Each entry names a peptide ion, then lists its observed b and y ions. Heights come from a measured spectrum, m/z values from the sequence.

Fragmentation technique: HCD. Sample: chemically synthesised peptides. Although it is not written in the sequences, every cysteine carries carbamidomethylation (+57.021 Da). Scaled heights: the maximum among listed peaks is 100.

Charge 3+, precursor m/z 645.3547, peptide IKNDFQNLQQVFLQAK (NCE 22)
147.113	7	y1
218.150	18	y2
242.186	13	b2
303.684	4	y5++
309.666	1	b5++
346.208	20	y3
353.218	7	y6++
356.229	2	b3
373.695	4	b6++
417.248	15	y7++
430.717	26	b7++
459.293	30	y4
471.256	9	b4
481.277	24	y8++
487.259	44	b8++
537.819	16	y9++
551.288	56	b9++
594.840	10	y10++
606.361	100	y5
615.317	54	b10++
618.325	11	b5
658.870	9	y11++
664.852	26	b11++
705.429	60	y6
732.404	2	y12++
738.386	5	b12++
746.383	14	b6
789.917	1	y13++
794.928	2	b13++
833.488	70	y7
846.939	3	y14++
858.957	3	b14++
860.426	23	b7
894.476	2	b15++
910.986	4	y15++
961.547	32	y8
973.510	16	b8
1074.631	3	y9
1101.569	9	b9
1188.674	2	y10
1229.627	3	b10
1328.696	1	b11
1475.764	1	b12

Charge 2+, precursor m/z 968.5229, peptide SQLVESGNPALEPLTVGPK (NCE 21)
147.113	3	y1
216.098	14	b2
244.166	6	y2
301.187	25	y3
329.182	36	b3
400.255	10	y4
428.250	31	b4
501.303	5	y5
557.293	19	b5
644.325	13	b6
701.346	6	b7
711.440	47	y7
804.436	11	y16++
815.389	40	b8
840.483	24	y8
860.978	9	y17++
912.442	6	b9
953.567	11	y9
983.479	5	b10
1024.604	6	y10
1096.563	8	b11
1121.656	100	y11
1225.606	16	b12
1235.699	14	y12
1292.721	17	y13
1379.753	21	y14
1508.796	21	y15
1635.859	6	b16

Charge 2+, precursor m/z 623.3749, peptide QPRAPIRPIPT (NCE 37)
120.066	8	y1
217.118	100	y2
226.119	3	b2
382.220	5	b3
410.251	23	b7++
453.257	4	b4
458.777	4	b8++
510.819	35	y9++
515.319	19	b9++
559.346	12	y10++
563.846	19	b10++
583.356	20	y5
663.394	10	b6
793.493	31	y7
864.530	30	y8
1020.631	4	y9

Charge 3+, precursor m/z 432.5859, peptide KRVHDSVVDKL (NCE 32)
132.102	44	y1
237.650	1	y4++
260.197	35	y2
261.169	58	b4++
285.203	6	b2
287.184	2	y5++
318.682	62	b5++
362.198	78	b6++
375.224	27	y3
384.272	4	b3
411.733	100	b7++
456.743	1	y8++
461.267	35	b8++
474.292	31	y4
518.780	76	b9++
521.331	25	b4
573.361	10	y5
582.828	15	b10++
584.328	3	y10++
636.358	23	b5
660.393	13	y6
723.390	12	b6
775.420	6	y7
822.458	22	b7
921.526	13	b8
1036.553	16	b9

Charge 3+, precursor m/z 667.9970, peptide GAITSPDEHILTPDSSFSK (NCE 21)
129.066	3	b2
147.113	3	y1
242.150	19	b3
343.198	16	b4
384.182	5	y7++
430.230	5	b5
434.706	1	y8++
616.320	2	y11++
618.317	3	b12++
680.841	3	y12++
738.354	1	y13++
767.357	9	y7
786.881	46	y14++
830.397	51	y15++
868.405	7	y8
880.921	100	y16++
928.439	3	b18++
937.463	12	y17++
981.489	4	y9
1094.573	2	y10

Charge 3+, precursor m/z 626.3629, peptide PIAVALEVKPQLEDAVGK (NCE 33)
147.113	32	y1
204.134	60	y2
211.144	98	b2
282.181	100	b3
303.203	17	y3
374.240	17	y4
381.250	29	b4
452.287	16	b5
478.756	26	y9++
489.267	12	y5
542.803	18	y10++
565.371	5	b6
592.338	13	y11++
656.859	8	y12++
694.413	10	b7
713.401	24	y13++
731.393	11	y7
748.920	43	y14++
752.424	5	b14++
833.972	66	y16++
859.452	5	y8
890.514	12	y17++
956.505	83	y9
1084.600	17	y10
1183.668	7	y11
1312.711	4	y12